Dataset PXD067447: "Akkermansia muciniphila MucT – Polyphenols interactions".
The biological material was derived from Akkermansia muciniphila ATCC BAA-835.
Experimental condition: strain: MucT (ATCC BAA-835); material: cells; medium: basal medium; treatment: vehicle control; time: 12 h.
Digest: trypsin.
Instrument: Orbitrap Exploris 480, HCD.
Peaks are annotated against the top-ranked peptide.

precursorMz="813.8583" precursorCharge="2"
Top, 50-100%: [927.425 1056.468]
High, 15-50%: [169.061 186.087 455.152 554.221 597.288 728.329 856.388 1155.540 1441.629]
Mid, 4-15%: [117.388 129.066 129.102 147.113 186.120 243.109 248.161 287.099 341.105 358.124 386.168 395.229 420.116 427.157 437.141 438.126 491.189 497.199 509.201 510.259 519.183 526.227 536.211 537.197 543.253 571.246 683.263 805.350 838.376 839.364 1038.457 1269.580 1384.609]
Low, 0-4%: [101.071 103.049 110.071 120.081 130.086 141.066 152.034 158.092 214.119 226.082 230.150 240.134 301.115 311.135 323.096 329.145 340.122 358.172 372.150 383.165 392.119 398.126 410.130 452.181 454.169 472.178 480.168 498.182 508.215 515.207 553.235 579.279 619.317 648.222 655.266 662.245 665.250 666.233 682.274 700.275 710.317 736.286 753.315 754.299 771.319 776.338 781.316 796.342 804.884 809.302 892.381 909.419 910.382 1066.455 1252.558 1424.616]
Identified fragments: y1 +K (147.113), y2 +T (248.161), y3 +F (395.229), y4 +D (510.259), y5 +S (597.288), y6 +M (728.329), y7 +Q (856.388), y8 +A (927.425), y9 +E (1056.468), y10 +V (1155.540), y11 +N (1269.580), y12 +D (1384.609), y13 +G (1441.629), b2 +GQ (186.087), b3 +G (243.109), b5 +DN (472.178), b6 +V (571.246), y1-H2O (129.102), y1-NH3 (130.086), y2-H2O (230.150), y5-H2O (579.279), y6-H2O (710.317), y7-H2O (838.376), y7-NH3 (839.364), y8-H2O (909.419), y9-H2O (1038.457), y11-NH3 (1252.558), y14-H2O²⁺ (776.338), b2-NH3 (169.061), b3-NH3 (226.082), b4-H2O (340.122), b5-H2O (454.169), b5-NH3 (455.152), b6-H2O (553.235), b6-NH3 (554.221), b7-H2O (682.274), b7-NH3 (683.263), b8-H2O (753.315), b8-NH3 (754.299), a2 (158.092), a6 (543.253), parent-NH3²⁺ (805.350), int. NV (214.119), int. GDN (287.099), int. QGD (301.115), int. DNV (329.145), int. GDNV (386.168), immonium Q (101.071), immonium F (120.081)
Candidates, best first: {"GQGDNVEAQMSDFTK": "firm, 99%"}
PTMs: none; Chemical formula: C66H103N19O27S; Theoretical neutral mass: 1625.6992 Da; Explained intensity: 75%; Backbone bonds with an ion: 13 of 14; Source protein: beta-N-acetylhexosaminidase (Amuc_1032, B2UQX3); Location: 299-313; Taxon: Akkermansia muciniphila; Order not fixed by the main ion series: G1-Q2